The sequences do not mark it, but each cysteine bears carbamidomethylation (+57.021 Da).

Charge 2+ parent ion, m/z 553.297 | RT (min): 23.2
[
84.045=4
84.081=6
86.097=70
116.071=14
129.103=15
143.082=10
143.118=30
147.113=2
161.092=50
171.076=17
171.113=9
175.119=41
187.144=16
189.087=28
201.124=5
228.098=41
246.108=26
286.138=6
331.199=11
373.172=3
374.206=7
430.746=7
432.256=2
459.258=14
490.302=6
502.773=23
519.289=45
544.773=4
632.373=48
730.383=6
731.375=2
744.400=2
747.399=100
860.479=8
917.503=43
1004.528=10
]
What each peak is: y1 +R (175.119), y3 +KE (432.256), y4 +S (519.289), y5 +L (632.373), y6 +D (747.399), y6++ (374.206), y7 +I (860.479), y7++ (430.746), y8 +G (917.503), y8++ (459.258), y9 +S (1004.528), y9++ (502.773), b2 +TS (189.087), b3 +G (246.108), b2-H2O (171.076), b3-H2O (228.098), a2 (161.092), int. GI-CO (143.118), int. GI (171.113), int. LS (201.124), int. GID (286.138), int. SGID (373.172), E-H2O immonium (84.045), K-NH3 immonium (84.081), L/I immonium (86.097)
First choice: TSGIDLSKER
Reliability: near certain
Modifications: none
Monoisotopic mass: 1104.5775 Da
Intensity explained: 88%
Bond coverage: 8 of 9
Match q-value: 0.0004
Precursor neutral mass: 1104.579 Da

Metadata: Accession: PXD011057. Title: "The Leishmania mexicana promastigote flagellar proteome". The sample analysed here came from Leishmania mexicana MHOM/GT/2001/U1103. The study defines the protein composition of the Leishmania mexicana promastigote flagellum. Promastigotes were deflagellated by calcium shock and mechanical shearing; isolated flagella and deflagellated cell bodies were each split into detergent-soluble and detergent-insoluble fractions, and the four fractions were compared by label-free spectral index quantitation (SINQ) to find proteins enriched in each. Sample details: run type: fraction series; time: promastigote stage; material: deflagellated cell bodies; extract: detergent-soluble (1% octylglucoside supernatant); fraction: gel slice 3. Proteolysis was carried out with trypsin. Analysis was carried out on Q Exactive.